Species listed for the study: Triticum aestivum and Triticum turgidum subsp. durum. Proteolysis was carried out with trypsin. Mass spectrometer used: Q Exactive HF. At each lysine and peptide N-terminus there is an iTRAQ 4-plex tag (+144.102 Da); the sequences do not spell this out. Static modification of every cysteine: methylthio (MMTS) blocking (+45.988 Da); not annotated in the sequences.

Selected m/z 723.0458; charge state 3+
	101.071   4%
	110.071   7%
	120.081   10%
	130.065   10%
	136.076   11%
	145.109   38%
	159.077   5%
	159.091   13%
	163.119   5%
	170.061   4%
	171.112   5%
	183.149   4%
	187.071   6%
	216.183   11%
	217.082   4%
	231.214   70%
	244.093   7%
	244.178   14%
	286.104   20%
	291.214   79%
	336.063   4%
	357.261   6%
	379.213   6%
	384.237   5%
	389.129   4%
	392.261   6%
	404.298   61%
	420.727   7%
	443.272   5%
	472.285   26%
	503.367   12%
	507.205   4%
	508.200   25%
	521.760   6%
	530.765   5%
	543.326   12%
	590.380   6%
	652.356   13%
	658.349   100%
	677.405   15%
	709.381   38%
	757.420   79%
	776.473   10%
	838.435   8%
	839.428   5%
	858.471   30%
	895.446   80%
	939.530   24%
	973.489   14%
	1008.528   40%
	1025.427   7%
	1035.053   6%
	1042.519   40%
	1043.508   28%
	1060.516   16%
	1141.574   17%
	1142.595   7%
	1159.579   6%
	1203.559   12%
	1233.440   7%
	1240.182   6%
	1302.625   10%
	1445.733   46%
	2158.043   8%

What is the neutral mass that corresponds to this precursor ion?
The m/z less the proton mass (1.00728), all multiplied by 3, is 2166.116 Da.

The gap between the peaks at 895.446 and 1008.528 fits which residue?
A residue mass of 113.084, that of leucine or isoleucine (L/I), matches the observed gap of 113.082.

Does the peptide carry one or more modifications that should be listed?
None.

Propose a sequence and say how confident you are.
VLDADVTDSVIGEGCVIK, 99%

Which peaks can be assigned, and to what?
| m/z | ion |
|---|---|
| 145.109 | tag ion |
| 159.077 | int(DA-28) |
| 171.112 | int(IG) |
| 187.071 | int(DA) |
| 216.183 | a1 |
| 217.082 | int(TD) |
| 244.093 | int(GEG) |
| 244.178 | b1 |
| 291.214 | y1 |
| 357.261 | b2 |
| 404.298 | y2 |
| 472.285 | b3 |
| 503.367 | y3 |
| 543.326 | b4 |
| 652.356 | y4 |
| 658.349 | b5 |
| 709.381 | y5 |
| 757.420 | b6 |
| 838.435 | y6 |
| 839.428 | y15-18^2 |
| 858.471 | b7 |
| 895.446 | y7 |
| 973.489 | b8 |
| 1008.528 | y8 |
| 1042.519 | b9-18 |
| 1060.516 | b9 |
| 1141.574 | b10-18 |
| 1159.579 | b10 |